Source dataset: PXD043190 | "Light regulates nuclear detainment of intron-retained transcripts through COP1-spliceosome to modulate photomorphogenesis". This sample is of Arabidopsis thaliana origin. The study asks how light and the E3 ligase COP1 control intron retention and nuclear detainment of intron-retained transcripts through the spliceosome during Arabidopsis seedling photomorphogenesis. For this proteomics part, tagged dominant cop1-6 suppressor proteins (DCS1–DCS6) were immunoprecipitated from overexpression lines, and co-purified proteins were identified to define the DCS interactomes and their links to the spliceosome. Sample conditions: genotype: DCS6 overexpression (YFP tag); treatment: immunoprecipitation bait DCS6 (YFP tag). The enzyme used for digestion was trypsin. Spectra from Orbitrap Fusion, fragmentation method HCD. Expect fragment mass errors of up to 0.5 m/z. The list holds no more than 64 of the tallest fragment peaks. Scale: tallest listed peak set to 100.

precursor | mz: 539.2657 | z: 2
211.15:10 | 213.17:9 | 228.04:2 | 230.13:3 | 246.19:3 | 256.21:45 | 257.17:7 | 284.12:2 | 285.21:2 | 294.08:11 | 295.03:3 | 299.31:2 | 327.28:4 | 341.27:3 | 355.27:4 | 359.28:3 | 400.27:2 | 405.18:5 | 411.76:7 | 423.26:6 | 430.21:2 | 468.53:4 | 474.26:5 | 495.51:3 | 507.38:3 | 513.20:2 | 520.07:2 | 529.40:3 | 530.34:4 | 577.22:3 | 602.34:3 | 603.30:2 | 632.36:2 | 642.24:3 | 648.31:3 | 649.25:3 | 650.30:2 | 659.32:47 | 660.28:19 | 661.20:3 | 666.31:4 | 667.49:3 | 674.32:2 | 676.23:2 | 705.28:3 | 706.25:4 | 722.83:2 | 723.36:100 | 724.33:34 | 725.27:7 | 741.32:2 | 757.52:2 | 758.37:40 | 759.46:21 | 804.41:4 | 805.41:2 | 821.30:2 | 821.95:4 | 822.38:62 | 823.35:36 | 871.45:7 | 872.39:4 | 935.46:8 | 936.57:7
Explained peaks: y2 +M(+15.99)K (294.08), y3 +E (423.26), y5 +QD (666.31), y6 +G (723.36), y7 +V (822.38), y8 +I (935.46), b3 +AAI (256.21), b4 +V (355.27), y3-H2O (405.18), y5-H2O (648.31), y5-NH3 (649.25), y6-H2O (705.28), y6-NH3 (706.25), y7-H2O (804.41), a4 (327.28), y6 iso1 (724.33), y7 iso1 (823.35)
Proposed peptide: AAIVGQDEM(+15.99)K
Confidence: confident, 99%
Could also be: n/a
Modifications: oxidation on M9
Calculated mass: 1076.5172 Da
Precursor mass error: -0.3 ppm
Cleavages seen: 6 of 9